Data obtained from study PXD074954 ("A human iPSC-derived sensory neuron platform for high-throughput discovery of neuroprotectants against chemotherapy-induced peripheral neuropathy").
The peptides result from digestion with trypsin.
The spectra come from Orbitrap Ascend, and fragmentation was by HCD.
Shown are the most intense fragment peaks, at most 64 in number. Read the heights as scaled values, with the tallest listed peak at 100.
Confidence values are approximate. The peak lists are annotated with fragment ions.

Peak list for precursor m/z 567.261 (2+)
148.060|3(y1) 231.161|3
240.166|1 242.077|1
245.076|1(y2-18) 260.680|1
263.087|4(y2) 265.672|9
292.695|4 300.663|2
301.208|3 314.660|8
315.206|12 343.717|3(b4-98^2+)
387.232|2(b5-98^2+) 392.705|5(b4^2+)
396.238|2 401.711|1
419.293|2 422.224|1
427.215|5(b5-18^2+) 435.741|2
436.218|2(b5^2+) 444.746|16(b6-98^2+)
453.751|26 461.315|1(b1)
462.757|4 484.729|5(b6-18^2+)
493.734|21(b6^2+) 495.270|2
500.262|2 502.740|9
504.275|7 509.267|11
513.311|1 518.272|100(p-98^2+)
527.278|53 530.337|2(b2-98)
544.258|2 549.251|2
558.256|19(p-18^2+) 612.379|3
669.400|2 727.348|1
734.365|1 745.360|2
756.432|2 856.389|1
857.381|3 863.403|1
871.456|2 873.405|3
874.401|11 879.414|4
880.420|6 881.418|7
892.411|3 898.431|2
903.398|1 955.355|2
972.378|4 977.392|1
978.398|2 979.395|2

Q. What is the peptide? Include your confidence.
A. [+304.2071]-RS[+79.9663]VGSDE
Probability: 99%

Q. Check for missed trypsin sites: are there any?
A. Count: 1. Location: after R1.

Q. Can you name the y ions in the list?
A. y1 and y2.

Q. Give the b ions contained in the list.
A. b1, b4, b5 and b6.